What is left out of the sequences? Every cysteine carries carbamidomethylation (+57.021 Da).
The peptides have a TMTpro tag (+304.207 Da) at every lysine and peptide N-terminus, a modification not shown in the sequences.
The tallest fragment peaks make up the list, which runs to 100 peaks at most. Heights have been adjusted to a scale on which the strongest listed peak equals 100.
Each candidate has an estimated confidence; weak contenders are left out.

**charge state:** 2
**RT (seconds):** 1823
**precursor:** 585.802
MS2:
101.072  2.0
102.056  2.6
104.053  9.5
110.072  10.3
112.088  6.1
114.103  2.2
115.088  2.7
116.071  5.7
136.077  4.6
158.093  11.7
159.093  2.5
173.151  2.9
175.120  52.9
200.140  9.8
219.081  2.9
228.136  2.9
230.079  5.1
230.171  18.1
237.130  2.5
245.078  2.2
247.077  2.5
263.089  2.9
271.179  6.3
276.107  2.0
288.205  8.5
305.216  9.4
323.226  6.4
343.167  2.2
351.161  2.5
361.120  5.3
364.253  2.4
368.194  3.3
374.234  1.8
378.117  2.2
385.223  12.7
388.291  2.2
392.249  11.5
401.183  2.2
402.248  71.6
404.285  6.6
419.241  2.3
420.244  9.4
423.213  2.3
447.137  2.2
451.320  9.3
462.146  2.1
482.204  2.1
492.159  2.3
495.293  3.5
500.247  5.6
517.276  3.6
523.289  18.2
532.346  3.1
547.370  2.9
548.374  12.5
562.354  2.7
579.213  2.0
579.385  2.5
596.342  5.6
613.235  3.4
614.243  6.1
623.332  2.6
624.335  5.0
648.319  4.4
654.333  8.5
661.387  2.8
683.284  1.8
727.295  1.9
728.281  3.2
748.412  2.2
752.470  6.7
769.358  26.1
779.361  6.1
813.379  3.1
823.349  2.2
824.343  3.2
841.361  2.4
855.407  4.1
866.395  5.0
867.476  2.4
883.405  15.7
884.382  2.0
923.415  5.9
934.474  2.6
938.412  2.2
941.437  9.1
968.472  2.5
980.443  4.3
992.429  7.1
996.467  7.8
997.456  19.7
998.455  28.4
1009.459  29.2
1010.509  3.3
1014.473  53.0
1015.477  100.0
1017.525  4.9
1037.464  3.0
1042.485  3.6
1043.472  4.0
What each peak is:
| m/z | ion |
|---|---|
| 175.120 | y1 |
| 288.205 | y2 |
| 402.248 | y3 |
| 517.276 | y4 |
| 648.319 | y5 |
| 779.361 | y6 |
| 392.249 | b1 |
| 523.289 | b2 |
| 654.333 | b3 |
| 769.358 | b4 |
| 883.405 | b5 |
| 158.093 | y1-NH3 |
| 271.179 | y2-NH3 |
| 385.223 | y3-NH3 |
| 500.247 | y4-NH3 |
| 364.253 | a1 |
| 495.293 | a2 |
| 855.407 | a5 |
| 361.120 | internal MDN |
| 378.117 | internal MMD |
| 492.159 | internal MMDN |
| 104.053 | M immonium |
| 112.088 | R-NH3 immonium |
| 305.216 | tag ion |
Assignment: SMMDNIR, 99%
Elemental formula: C41[13C]7H84N12[15N]2O15S2
Bonds covered: 6 of 6
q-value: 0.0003
Protein match: Small integral membrane protein 18 (Smim18, J3QNP2)
Protein's organism: Mus musculus
Precursor neutral mass: 1169.589 Da

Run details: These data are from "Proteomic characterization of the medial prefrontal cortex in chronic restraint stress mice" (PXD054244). Sampled organism(s): Mus musculus. Sample details: material: medial prefrontal cortex. Proteolytic enzyme: trypsin. MS instrument: Orbitrap Fusion Lumos.